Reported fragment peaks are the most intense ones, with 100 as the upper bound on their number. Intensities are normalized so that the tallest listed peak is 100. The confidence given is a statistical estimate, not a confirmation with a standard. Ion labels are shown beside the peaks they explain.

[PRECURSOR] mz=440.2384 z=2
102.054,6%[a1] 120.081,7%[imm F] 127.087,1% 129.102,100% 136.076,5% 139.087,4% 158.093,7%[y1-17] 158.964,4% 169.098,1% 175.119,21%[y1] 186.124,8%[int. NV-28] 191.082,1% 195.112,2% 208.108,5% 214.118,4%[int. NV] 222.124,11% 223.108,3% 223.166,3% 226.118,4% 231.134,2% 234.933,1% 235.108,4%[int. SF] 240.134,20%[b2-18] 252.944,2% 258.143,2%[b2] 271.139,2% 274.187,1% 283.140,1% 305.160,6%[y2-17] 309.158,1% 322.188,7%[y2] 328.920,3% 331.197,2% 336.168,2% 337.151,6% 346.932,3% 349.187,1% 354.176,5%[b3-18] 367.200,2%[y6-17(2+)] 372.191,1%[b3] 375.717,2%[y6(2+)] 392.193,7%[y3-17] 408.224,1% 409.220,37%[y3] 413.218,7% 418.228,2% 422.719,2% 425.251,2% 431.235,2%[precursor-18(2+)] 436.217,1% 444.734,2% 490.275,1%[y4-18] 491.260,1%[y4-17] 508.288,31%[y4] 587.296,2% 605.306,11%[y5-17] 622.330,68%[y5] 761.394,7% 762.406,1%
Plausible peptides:
* EKNVSFR - 0.99
Elemental formula: C38H62N12O12 | Precursor mass error: +1.4 ppm | Matched intensity: 57% | Observed mass: 878.462 Da

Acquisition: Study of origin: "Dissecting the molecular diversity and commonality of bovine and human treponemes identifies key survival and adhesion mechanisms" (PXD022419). The sample: material: cell pellet. Cleavage enzyme: trypsin. The experiment used Q Exactive as its mass spectrometer.